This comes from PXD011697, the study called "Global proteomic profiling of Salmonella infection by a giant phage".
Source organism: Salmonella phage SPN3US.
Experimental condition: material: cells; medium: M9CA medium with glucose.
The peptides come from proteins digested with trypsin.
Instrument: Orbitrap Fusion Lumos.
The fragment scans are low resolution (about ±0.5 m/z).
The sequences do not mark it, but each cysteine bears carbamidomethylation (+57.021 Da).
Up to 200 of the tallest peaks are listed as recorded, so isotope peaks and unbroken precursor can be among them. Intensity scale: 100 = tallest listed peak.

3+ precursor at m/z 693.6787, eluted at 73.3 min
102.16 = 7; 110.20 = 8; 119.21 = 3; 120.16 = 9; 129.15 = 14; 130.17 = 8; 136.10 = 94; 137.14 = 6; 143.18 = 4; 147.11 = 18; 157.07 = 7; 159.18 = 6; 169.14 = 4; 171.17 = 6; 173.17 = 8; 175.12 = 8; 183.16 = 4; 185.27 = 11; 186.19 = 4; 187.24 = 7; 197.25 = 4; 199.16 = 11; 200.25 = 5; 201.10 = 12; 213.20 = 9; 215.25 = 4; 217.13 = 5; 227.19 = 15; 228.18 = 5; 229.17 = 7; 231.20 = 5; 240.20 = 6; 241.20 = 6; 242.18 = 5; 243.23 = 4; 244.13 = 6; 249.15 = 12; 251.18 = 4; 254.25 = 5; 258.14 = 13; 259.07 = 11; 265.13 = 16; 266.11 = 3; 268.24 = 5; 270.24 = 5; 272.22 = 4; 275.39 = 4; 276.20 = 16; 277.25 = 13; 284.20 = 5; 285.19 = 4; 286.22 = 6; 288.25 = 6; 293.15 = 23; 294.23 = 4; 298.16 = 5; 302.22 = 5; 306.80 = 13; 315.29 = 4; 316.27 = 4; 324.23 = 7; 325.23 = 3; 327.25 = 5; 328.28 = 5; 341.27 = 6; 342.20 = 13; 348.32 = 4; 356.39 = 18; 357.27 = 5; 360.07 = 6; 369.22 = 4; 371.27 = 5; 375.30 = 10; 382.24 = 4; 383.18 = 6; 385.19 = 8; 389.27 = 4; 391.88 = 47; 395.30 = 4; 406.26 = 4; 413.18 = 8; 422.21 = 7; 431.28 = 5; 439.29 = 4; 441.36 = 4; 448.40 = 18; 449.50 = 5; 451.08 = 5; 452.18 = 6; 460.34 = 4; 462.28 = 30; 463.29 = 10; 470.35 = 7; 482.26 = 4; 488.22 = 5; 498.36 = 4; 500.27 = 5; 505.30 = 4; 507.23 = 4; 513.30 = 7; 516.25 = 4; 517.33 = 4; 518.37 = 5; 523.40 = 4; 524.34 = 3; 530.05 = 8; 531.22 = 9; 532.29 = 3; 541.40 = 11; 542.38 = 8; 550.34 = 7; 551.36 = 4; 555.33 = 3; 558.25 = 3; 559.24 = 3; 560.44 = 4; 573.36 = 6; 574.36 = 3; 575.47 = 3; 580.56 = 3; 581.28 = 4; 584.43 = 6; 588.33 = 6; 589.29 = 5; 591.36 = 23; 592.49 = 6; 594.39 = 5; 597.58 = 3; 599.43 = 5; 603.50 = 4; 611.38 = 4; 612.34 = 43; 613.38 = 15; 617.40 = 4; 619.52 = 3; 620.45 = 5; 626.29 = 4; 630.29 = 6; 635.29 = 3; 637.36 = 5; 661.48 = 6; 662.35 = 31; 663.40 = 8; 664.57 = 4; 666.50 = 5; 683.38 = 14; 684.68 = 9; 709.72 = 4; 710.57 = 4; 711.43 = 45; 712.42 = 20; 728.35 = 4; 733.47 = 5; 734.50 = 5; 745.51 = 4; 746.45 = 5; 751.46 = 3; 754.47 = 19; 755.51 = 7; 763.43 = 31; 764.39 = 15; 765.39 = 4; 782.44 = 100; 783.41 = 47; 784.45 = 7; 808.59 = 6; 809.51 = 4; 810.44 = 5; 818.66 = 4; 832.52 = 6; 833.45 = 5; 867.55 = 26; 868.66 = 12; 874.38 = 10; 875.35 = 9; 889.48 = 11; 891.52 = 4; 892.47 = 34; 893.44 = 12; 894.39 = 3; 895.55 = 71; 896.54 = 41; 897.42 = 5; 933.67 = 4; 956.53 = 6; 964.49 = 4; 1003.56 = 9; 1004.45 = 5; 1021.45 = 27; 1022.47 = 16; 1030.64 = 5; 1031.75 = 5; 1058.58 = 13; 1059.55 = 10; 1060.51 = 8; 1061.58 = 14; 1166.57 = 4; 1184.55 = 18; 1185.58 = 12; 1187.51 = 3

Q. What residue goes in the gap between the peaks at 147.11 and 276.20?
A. Here the gap is 129.09, a match for glutamate (E) with its residue mass of 129.04.

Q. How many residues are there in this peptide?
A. Its length is 19 residues.

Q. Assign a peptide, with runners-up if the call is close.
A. RPASEAVALYEETAESVEK
Reliability: 99%
Not ruled out: none in contention

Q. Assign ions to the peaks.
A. 782.44 (b8); 136.10 (Y immonium); 895.55 (b9); 783.41 (b8 13C); 391.88 (b8^2); 711.43 (b7); 612.34 (b6); 896.54 (b9 13C); 892.47 (y8); 662.35 (y6); 763.43 (y7); 462.28 (y4); 1021.45 (y9); 591.36 (y5); 712.42 (b7 13C); 754.47 (a8); 147.11 (y1); 356.39 (b7^2); 448.40 (b9^2); 1184.55 (y10); 1022.47 (y9 13C); 276.20 (y2); 613.38 (b6 13C); 129.15 (a1 or y1-H2O); 683.38 (a7); 1058.58 (b10); 258.14 (y2-H2O); 306.80 (b6^2); 893.44 (y8 13C); 1185.58 (y10 13C); 541.40 (b5); 375.30 (y3); 463.29 (y4 13C); 1059.55 (b10 13C); 663.40 (y6 13C); 592.49 (y5 13C); 254.25 (b2)

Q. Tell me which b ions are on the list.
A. b2, b5, b6, b7, b8, b9 and b10.

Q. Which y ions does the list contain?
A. y1, y2, y3, y4, y5, y6, y7, y8, y9 and y10.

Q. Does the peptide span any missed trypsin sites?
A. No missed cleavages.

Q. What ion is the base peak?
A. At m/z 782.44 the ion is b8, which denotes the first 8 residues (RPASEAVA), charge 1+.